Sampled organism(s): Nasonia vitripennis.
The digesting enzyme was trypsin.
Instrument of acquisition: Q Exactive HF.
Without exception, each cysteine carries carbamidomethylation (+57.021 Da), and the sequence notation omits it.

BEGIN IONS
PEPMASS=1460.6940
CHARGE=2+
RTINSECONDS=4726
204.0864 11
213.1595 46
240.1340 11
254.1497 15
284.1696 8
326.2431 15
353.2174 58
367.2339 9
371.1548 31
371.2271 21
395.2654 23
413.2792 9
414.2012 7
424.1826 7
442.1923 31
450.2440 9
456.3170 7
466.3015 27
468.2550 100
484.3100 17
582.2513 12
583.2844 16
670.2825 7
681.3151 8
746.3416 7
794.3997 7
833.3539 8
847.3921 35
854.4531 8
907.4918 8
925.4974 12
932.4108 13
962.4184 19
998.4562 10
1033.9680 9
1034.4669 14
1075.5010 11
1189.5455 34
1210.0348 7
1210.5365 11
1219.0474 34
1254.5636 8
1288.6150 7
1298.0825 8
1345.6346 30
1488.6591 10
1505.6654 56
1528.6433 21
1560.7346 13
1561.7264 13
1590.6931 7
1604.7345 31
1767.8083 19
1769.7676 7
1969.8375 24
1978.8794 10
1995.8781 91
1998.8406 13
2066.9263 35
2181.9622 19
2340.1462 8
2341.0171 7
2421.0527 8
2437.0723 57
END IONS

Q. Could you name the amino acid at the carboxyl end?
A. It is lysine (K).

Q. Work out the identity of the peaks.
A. 284.1696: y(2), 468.2550: y(4), 583.2844: y(5), 746.3416: y(6), 847.3921: y(7), 962.4184: y(8), 1075.5010: y(9), 1189.5455: y(10), 1288.6150: y(11), 1345.6346: y(12), 1505.6654: y(13), 1604.7345: y(14), 1767.8083: y(15), 1995.8781: y(17), 998.4562: y(17)++, 2066.9263: y(18), 1033.9680: y(18)++, 2181.9622: y(19), 2437.0723: y(22), 1219.0474: y(22)++, 1254.5636: y(23)++, 1298.0825: y(24)++, 213.1595: b(2), 326.2431: b(3), 413.2792: b(4), 484.3100: b(5), 854.4531: b(9), 925.4974: b(10), 450.2440: y(4)-H2O, 1978.8794: y(17)-NH3, 1210.0348: y(22)-H2O++, 1210.5365: y(22)-NH3++, 395.2654: b(4)-H2O, 466.3015: b(5)-H2O, 907.4918: b(10)-H2O, 456.3170: a(5), 371.1548: PSAD internal, 442.1923: PSADA internal, 1034.4669: y(18)++ 13C

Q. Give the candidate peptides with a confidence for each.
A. VIISAPSADAPMYVCGVNLDTYDPSHK (99%)

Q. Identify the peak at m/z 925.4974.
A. Peak at m/z 925.4974, assigned b(10): the first 10 residues (VIISAPSADA), charge 1+.

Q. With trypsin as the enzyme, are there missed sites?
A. No site was missed.